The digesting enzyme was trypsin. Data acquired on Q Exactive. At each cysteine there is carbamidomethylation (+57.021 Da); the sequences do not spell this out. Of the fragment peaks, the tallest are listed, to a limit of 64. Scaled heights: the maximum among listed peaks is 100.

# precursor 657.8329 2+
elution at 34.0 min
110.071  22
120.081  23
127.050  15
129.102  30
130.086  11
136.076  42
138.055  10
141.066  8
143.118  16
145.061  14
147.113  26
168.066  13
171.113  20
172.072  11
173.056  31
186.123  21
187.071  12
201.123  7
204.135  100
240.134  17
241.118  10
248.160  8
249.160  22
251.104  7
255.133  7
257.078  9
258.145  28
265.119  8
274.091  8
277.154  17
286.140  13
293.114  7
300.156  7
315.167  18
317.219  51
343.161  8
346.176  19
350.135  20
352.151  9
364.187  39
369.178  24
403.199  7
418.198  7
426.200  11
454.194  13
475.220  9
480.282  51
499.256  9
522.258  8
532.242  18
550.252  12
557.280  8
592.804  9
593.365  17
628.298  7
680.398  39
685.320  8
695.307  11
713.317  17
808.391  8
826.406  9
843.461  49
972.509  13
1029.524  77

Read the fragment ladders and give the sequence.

The 2+ precursor at m/z 657.8329 corresponds to a neutral mass of 1313.651 Da.

y series | from C-terminus | start H2O + H+ (19.018):
y1 147.113: +128.095 = K
y2 204.135: +57.022 = G
y3 317.219: +113.084 = L/I
y4 480.282: +163.063 = Y
y5 593.365: +113.083 = L/I
y6 680.398: +87.033 = S
y7 843.461: +163.063 = Y
y8 972.509: +129.048 = E
y9 1029.524: +57.015 = G
Delta (MH+ - last y): 285.13 = maybe E + R, or V + W; order not shown

Stepping through the b ions from the N-terminus, beginning from a proton (1.007):
b2 173.056: +172.049 = maybe D + G; order not shown
b3 286.140: +113.084 = L/I
b4 343.161: +57.021 = G

The steps fix <172.049>LGEYSLYLGK, where a mass stands for residues that they leave open. L is written for L/I.

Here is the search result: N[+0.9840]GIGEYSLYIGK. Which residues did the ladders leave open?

N[+0.9840]G weighs 172.048, for the gap of 172.049.
The peptide's calculated mass is 1313.650 Da.

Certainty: near certain
Fragment ions:
129.10 y1-H2O
130.09 y1-NH3
136.08 immonium Y
143.12 internal GI-CO
145.06 a2
147.11 y1
171.11 internal GI
173.06 b2
186.12 y2-H2O
187.07 internal GE
201.12 internal SL
204.14 y2
249.16 internal LY-CO
251.10 internal YS
258.15 a3
265.12 internal EY-CO
277.15 internal LY
286.14 b3
293.11 internal EY
300.16 internal IGE
315.17 a4
317.22 y3
343.16 b4
346.18 internal YSL-H2O
350.14 internal GEY
364.19 internal YSL
454.19 b5-H2O
480.28 y4
593.37 y5
680.40 y6
843.46 y7
972.51 y8
1029.52 y9